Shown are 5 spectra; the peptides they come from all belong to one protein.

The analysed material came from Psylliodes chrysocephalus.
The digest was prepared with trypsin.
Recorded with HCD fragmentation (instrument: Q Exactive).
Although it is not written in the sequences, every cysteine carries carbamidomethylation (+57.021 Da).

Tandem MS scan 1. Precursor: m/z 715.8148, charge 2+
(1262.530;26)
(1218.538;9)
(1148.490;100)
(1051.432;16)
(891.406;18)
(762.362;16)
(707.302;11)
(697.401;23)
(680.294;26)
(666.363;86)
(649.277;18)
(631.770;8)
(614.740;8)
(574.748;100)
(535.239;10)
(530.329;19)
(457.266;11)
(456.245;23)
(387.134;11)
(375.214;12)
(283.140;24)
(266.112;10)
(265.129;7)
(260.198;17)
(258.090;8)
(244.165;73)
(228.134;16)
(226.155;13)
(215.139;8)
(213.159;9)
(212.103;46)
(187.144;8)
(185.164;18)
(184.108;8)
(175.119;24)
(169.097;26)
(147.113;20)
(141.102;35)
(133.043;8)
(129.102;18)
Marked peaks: [(574.748, "y9^2"), (1148.490, "y9"), (244.165, "y2"), (212.103, "internal PN"), (141.102, "a2"), (1262.530, "y10"), (169.097, "b2"), (680.294, "y11^2"), (283.140, "b3"), (147.113, "y1"), (891.406, "y7"), (129.102, "y1-H2O"), (649.277, "y5"), (228.134, "internal LN"), (1051.432, "y8"), (762.362, "y6"), (226.155, "y2-H2O"), (707.302, "precursor-NH3^2"), (387.134, "internal PCE"), (266.112, "b3-NH3"), (535.239, "y4"), (258.090, "internal PC"), (631.770, "y10^2"), (184.108, "internal PN-CO"), (133.043, "C(cam) immonium"), (265.129, "b3-H2O")]
Matches:
  APNPCELNCMPK (prob. 99%)

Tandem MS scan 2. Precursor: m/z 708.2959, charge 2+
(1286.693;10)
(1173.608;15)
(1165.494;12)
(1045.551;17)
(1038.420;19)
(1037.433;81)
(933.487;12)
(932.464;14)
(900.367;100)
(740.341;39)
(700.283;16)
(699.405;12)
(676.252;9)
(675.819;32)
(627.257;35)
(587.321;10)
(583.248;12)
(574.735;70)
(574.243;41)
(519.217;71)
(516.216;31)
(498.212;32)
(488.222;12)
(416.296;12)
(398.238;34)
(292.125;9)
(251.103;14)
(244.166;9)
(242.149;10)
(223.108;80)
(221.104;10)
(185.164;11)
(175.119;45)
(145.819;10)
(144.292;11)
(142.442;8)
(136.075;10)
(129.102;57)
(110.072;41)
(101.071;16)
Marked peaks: [(900.367, "y6"), (1037.433, "y7"), (223.108, "a2"), (519.217, "y7^2"), (574.735, "y8-NH3^2"), (175.119, "y1"), (574.243, "y8-H2O^2"), (110.072, "H immonium"), (740.341, "y5"), (627.257, "y4"), (498.212, "y3"), (516.216, "b4"), (101.071, "Q immonium"), (251.103, "b2"), (583.248, "y8^2"), (488.222, "a4"), (1165.494, "y8"), (136.075, "Y immonium"), (676.252, "b5")]
Matches:
  SYQHCIEYCR (prob. 99%)

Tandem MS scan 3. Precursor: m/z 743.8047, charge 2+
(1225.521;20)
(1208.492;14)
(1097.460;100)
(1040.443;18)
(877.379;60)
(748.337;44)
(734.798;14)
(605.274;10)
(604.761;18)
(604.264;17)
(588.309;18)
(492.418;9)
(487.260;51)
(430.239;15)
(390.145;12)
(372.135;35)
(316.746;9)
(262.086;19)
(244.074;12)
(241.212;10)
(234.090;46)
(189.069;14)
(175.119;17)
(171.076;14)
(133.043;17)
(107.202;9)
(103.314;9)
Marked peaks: [(1097.460, "y10"), (877.379, "y8"), (487.260, "y5"), (234.090, "a2"), (748.337, "y7"), (372.135, "b3-H2O"), (1225.521, "y11"), (262.086, "b2"), (588.309, "y6"), (1040.443, "y9"), (604.761, "y11-H2O^2 isotope"), (133.043, "a1"), (604.264, "y11-H2O^2"), (175.119, "y1"), (430.239, "y4"), (734.798, "precursor-H2O^2"), (1208.492, "y11-NH3"), (390.145, "b3"), (244.074, "b2-H2O")]
Matches:
  CTQGYECTGPSAR (prob. 99%)

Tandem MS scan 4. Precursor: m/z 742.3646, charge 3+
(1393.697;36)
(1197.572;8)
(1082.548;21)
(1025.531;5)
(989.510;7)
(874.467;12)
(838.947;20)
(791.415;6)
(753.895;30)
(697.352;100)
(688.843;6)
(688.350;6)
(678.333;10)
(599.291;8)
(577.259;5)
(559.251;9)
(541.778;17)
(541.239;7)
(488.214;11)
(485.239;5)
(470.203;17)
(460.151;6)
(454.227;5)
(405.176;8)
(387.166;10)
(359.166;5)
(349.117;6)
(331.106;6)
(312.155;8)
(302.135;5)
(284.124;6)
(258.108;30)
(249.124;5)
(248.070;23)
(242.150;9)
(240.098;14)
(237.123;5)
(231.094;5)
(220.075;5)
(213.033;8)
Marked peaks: [(697.352, "y12^2"), (1393.697, "y12"), (258.108, "internal EAG"), (753.895, "y13^2"), (248.070, "b2"), (1082.548, "y9"), (838.947, "y15^2"), (541.778, "y9^2"), (240.098, "internal EAG-H2O"), (874.467, "y16^2"), (678.333, "y5"), (242.150, "internal IQ"), (312.155, "internal PVD"), (1197.572, "y10"), (599.291, "y10^2"), (989.510, "y18^2"), (331.106, "b3-H2O"), (349.117, "b3"), (460.151, "b4-H2O"), (688.843, "y12-NH3^2"), (284.124, "internal TEA-H2O"), (688.350, "y12-H2O^2"), (791.415, "y6"), (220.075, "a2"), (1025.531, "y8"), (302.135, "internal TEA")]
Matches:
  SCTEAGLLPVDGPHIQNFNR (prob. 99%)

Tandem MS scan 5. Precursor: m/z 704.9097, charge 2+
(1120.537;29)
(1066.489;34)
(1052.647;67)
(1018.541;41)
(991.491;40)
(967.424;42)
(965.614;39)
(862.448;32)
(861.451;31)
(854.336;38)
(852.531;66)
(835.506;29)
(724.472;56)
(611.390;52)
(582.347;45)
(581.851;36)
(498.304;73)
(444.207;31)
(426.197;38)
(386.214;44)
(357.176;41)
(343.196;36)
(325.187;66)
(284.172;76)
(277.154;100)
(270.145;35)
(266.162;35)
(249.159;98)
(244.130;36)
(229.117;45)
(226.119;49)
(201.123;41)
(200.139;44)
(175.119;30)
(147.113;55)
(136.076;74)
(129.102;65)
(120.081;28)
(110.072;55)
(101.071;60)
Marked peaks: [(284.172, "y2"), (498.304, "y4"), (1052.647, "y9"), (852.531, "y7"), (129.102, "y1-H2O"), (101.071, "Q immonium"), (724.472, "y6"), (147.113, "y1"), (110.072, "H immonium"), (611.390, "y5"), (229.117, "b2"), (582.347, "y10-NH3^2"), (201.123, "a2"), (357.176, "b3"), (965.614, "y8"), (426.197, "b4-H2O"), (581.851, "y10-H2O^2"), (266.162, "y2-H2O"), (444.207, "b4"), (835.506, "y7-NH3")]
Matches:
  LDQSLQIITLHK (prob. 99%)

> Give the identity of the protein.
Papilin (PSYICH_LOCUS11658, A0A9P0D704).